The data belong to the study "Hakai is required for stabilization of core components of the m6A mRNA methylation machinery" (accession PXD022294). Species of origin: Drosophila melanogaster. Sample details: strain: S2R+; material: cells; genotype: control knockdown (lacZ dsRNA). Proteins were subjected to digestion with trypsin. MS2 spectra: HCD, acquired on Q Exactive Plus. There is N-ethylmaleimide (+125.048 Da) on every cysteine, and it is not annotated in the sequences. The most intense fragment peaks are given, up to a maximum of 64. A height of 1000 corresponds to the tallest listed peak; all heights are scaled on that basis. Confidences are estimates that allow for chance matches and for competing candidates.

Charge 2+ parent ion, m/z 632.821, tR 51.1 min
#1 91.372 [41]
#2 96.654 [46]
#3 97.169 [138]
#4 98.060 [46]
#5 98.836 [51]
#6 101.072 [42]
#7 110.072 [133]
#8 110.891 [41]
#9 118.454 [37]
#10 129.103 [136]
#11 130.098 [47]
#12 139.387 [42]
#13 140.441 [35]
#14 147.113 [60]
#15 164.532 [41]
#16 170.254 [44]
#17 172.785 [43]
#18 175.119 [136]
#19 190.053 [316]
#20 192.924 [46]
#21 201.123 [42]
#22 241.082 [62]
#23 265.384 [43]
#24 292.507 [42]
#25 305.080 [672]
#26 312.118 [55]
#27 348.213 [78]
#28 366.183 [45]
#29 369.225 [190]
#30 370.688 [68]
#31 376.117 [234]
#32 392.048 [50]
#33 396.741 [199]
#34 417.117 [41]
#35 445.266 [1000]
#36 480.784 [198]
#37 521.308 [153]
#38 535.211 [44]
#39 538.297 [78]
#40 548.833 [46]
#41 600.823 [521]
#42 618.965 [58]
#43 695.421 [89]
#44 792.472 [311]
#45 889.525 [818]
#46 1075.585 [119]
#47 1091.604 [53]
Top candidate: [Acetyl]-M[Oxidation]DAPPPTKPPR 0.99
Mods: acetylation on the N-terminus and oxidation on M1
Formula: C55H89N15O17S
Theoretical neutral mass: 1263.6282 Da
Explained intensity: 77%
Bonds covered: 7 of 10
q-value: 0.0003
Ions assigned:
175.119: y1
369.225: y3
695.421: y6
348.213: y6++
792.472: y7
396.741: y7++
889.525: y8
445.266: y8++
480.784: y9++
1075.585: y10
538.297: y10++
190.053: b1
305.080: b2
376.117: b3
241.082: b2-CH4SO
312.118: b3-CH4SO
600.823: precursor-CH4SO++
521.308: int PPPTK